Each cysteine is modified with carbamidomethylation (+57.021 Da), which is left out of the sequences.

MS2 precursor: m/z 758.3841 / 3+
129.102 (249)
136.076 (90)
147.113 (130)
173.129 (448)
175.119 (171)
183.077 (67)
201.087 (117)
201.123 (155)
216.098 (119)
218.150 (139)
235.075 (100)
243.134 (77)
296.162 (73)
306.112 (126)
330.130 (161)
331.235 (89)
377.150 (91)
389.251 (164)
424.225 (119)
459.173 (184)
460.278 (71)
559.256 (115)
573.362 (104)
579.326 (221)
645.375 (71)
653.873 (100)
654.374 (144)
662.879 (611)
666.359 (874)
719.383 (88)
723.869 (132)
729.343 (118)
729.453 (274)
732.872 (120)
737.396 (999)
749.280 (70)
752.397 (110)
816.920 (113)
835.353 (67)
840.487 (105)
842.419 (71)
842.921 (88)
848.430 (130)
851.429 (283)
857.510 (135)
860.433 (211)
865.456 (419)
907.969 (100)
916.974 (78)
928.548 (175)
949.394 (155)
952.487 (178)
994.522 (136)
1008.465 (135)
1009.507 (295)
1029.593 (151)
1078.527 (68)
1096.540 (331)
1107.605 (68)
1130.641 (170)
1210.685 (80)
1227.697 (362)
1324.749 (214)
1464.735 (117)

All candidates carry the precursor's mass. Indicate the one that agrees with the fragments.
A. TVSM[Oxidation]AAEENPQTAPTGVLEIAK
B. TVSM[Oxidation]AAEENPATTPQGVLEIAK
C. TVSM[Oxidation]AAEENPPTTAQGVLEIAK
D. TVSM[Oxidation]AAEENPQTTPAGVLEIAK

TVSM[Oxidation]AAEENPPTTAQGVLEIAK, labeled C. Matched b and y ions by option: 12 for A, 13 for B, 16 for C and 12 for D.

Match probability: 99%
Assigned peaks: 147.113 [y1] | 218.150 [y2] | 331.235 [y3] | 460.278 [y4] | 573.362 [y5] | 729.453 [y7] | 857.510 [y8] | 928.548 [y9] | 1029.593 [y10] | 1130.641 [y11] | 1227.697 [y12] | 1324.749 [y13] | 662.879 [y13(2+)] | 201.123 [b2] | 835.353 [b8] | 949.394 [b9] | 129.102 [y1-H2O] | 840.487 [y8-NH3] | 653.873 [y13-H2O(2+)] | 559.256 [b6-H2O] | 173.129 [a2] | 296.162 [int. PPT] | 306.112 [int. SM[Oxidation]A] | 330.130 [int. AEE] | 377.150 [int. SM[Oxidation]AA] | 654.374 [y13-H2O(2+) iso1]